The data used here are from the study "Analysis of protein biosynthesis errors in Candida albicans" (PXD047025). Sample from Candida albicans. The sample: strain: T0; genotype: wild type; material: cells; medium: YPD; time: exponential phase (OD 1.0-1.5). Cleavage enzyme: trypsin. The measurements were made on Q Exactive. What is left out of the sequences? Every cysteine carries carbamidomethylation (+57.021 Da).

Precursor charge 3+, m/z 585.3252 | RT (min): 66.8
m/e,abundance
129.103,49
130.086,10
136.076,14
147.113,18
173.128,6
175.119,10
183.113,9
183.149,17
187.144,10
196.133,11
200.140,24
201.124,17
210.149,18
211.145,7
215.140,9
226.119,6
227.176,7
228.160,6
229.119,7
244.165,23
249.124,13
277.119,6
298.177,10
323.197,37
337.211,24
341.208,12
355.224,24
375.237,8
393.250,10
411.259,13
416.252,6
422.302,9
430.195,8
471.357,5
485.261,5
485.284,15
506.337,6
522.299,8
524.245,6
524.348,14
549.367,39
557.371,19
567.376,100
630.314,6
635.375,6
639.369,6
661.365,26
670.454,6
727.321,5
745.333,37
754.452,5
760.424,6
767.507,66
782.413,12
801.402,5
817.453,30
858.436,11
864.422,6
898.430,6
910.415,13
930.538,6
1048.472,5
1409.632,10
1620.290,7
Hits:
  ADKDSLDLEPISLLPK | high, 99%
Calculated mass: 1752.9509 Da
Error: +1.6 ppm
Bonds covered: 9 of 15
Species: Candida albicans
Identified fragments: 767.507 y(7) | 129.103 y(1)-H2O | 745.333 b(7) | 244.165 y(2) | 557.371 y(5) | 147.113 y(1) | 524.348 PISLL internal | 411.259 PISL internal | 858.436 b(8) | 130.086 y(1)-NH3 | 298.177 PIS internal | 430.195 b(4) | 670.454 y(6) | 630.314 b(6) | 727.321 b(7)-H2O